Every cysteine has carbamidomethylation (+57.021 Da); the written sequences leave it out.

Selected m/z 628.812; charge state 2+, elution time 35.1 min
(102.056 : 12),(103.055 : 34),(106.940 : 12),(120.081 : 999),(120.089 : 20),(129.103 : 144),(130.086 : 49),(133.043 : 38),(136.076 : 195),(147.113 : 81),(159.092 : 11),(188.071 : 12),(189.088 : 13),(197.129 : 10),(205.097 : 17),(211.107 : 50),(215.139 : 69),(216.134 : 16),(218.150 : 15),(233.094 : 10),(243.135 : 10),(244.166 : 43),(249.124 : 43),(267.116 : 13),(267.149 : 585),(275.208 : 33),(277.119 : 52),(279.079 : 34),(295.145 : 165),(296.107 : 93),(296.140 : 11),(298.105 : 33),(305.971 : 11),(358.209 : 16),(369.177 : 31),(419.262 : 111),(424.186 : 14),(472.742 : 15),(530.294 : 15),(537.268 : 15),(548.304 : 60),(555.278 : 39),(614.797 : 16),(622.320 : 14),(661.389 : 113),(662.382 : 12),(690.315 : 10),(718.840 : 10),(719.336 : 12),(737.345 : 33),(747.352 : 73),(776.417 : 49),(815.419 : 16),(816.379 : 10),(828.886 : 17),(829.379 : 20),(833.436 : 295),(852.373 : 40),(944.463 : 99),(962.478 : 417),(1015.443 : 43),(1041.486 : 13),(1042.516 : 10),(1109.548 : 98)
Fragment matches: 102.06: immonium E, 120.08: immonium F, 129.10: y1-H2O, 130.09: y1-NH3, 147.11: y1, 215.14: internal IE-CO, 216.13: internal SK, 243.14: internal IE, 249.12: internal FE-CO, 267.15: a2, 275.21: y2, 277.12: internal FE, 295.15: b2, 419.26: y4, 424.19: b3, 472.74: y9-H2O^2+, 530.29: y5-H2O, 548.30: y5, 555.28: y10^2+, 661.39: y6, 776.42: y7, 815.42: y8-H2O, 833.44: y8, 944.46: y9-H2O, 962.48: y9, 1109.55: y10
Peptide matches:
  FFEGDIEGSKK	99%
Modified residues: none; Share of listed intensity explained: 77%; Cleavages seen: 9 of 10; Protein match: 4-hydroxy-tetrahydrodipicolinate synthase (dapA2, Q17ZW8); Protein's organism: Clostridioides difficile; Observed mass: 1255.609 Da

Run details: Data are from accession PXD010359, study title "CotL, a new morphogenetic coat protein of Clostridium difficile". The biological material was derived from Clostridioides difficile 630. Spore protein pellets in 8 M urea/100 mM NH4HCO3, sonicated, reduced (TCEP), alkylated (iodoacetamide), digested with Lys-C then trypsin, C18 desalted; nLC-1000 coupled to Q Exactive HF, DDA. Conditions of this sample: strain: 630; material: spores; extract: total spore proteins, urea 8 M. Protease for the digest: trypsin. MS2 spectra: HCD, acquired on Q Exactive HF.